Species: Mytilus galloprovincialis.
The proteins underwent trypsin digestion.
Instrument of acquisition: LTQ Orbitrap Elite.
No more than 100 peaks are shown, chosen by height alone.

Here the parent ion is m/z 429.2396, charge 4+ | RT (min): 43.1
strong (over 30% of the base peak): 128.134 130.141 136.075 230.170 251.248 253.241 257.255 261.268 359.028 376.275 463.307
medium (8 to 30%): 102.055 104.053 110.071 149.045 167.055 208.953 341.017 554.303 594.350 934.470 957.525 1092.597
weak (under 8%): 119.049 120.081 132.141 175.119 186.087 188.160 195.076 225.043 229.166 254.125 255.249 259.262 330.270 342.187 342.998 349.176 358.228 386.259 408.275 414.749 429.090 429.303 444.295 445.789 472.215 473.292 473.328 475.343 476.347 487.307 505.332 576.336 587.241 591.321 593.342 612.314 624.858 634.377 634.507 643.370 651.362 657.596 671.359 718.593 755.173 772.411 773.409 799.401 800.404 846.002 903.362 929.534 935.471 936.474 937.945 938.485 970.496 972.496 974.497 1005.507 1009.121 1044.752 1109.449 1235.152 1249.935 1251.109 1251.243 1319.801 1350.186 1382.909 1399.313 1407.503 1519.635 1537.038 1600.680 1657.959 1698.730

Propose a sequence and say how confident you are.
ANRK[+229.1629]EEYMSK[+229.1629]
Posterior probability: 99%

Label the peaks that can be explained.
102.055 = imm. E, 104.053 = imm. M, 128.134 = tag reporter, 130.141 = tag reporter, 136.075 = imm. Y, 186.087 = b2, 230.170 = intact tag, 342.187 = b3, 376.275 = y1, 414.749 = b5++, 463.307 = y2, 576.336 = y3-H2O, 594.350 = y3, 929.534 = a6, 957.525 = b6

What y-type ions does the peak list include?
y1, y2 and y3.

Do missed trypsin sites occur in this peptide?
missed=2; after R3 and K4.

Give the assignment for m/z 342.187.
m/z 342.187, ion b3, the first 3 residues (ANR), charge 1+.